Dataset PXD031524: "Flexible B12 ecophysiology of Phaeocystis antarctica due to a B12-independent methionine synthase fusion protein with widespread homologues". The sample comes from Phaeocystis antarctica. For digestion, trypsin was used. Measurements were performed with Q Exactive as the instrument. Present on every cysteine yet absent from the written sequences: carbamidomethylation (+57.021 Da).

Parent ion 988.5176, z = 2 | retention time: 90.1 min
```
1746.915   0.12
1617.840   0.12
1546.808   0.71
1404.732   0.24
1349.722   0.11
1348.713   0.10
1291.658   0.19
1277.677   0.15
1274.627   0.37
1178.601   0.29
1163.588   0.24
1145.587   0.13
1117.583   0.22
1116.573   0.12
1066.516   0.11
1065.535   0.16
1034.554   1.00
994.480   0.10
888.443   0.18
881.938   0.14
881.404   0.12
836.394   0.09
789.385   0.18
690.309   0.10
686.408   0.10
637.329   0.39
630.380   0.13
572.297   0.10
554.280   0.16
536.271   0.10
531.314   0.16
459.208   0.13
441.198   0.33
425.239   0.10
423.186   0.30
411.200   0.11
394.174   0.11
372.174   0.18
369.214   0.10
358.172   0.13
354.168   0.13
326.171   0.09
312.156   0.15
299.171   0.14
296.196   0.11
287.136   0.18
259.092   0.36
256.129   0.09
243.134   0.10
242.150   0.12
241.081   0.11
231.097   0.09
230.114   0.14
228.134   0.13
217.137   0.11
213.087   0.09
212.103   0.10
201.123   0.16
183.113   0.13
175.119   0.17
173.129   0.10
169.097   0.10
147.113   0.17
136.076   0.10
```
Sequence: EELSLLQEPGSYVGEVVK (secure, 99%)
Theoretical neutral mass: 1975.0150 Da; Error: +2.9 ppm; Matched intensity: 48%; Species: Phaeocystis antarctica; Order taken from the database: P9-Y12, G14-V17
Assignments:
* 1034.554 = y10
* 637.329 = y12-H2O++
* 1274.627 = y12-NH3
* 259.092 = b2
* 441.198 = b4-H2O
* 1163.588 = y11
* 1404.732 = y13
* 1291.658 = y12
* 372.174 = b3
* 147.113 = y1
* 201.123 = int. LS
* 531.314 = y5
* 554.280 = b5-H2O
* 183.113 = int. LS-H2O
* 1145.587 = y11-H2O
* 459.208 = b4
* 630.380 = y6
* 354.168 = b3-H2O
* 242.150 = int. LQ
* 241.081 = b2-H2O
* 572.297 = b5
* 136.076 = immonium Y
* 243.134 = int. EL
* 173.129 = int. LS-CO
* 231.097 = a2